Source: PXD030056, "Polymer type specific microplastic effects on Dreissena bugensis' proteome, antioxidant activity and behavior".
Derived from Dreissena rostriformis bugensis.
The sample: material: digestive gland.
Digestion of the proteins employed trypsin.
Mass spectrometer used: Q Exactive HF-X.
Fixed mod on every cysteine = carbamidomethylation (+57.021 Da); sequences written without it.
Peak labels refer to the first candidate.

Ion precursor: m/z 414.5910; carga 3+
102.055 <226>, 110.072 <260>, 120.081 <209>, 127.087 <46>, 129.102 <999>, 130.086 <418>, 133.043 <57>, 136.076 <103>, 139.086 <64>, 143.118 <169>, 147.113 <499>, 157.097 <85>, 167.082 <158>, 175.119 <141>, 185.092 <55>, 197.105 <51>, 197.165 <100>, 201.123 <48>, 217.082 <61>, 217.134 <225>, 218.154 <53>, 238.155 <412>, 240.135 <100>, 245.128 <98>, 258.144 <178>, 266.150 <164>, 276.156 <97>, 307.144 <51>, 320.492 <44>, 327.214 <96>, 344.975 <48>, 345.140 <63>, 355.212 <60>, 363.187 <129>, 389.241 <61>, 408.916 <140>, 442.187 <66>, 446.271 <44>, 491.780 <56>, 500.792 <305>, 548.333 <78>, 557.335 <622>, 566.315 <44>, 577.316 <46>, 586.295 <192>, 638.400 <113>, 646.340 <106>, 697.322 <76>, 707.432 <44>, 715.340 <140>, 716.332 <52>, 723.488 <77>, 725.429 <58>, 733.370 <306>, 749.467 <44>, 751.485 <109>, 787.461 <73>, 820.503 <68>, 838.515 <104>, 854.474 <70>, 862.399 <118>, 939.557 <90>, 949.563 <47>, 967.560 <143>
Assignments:
y1-H2O: 129.102
y10^2: 557.335
y1: 147.113
y1-NH3: 130.086
y9^2: 500.792
imm E: 102.055
y2-H2O: 258.144
parent-NH3^3: 408.916
y3: 363.187
y2: 276.156
int. LGR: 327.214
b10^2: 548.333
y7: 787.461
y5: 577.316
b7-NH3: 749.467
Candidates:
1. KLGRPLTLSEK [almost certain, 99%]
PTMs: none | Chemical formula: C55H100N16O16 | Calculated monoisotopic mass: 1240.7503 Da | Error: +0.7 ppm | Backbone bonds with an ion: 7 of 10